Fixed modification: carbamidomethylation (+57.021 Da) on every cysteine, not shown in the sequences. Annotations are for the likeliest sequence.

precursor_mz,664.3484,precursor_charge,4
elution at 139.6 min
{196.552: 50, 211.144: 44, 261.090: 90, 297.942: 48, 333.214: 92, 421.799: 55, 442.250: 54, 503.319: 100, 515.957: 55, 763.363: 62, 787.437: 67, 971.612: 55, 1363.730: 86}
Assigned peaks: 333.214 -> y(3)+ | 503.319 -> y(5)+ | 1363.730 -> y(13)+ | 787.437 -> y(15)++ | 211.144 -> PI internal | 261.090 -> ME internal
Best candidate: VAMEMLFTGTPISSHDALLHGLVSK (uncertain)
Observed mass: 2653.364 Da

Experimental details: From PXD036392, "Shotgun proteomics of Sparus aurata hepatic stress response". The sample was prepared from Sparus aurata. Sample details: material: liver; trial: net handling; time: 45 days. Proteins were subjected to digestion with trypsin. Instrument used: Q Exactive.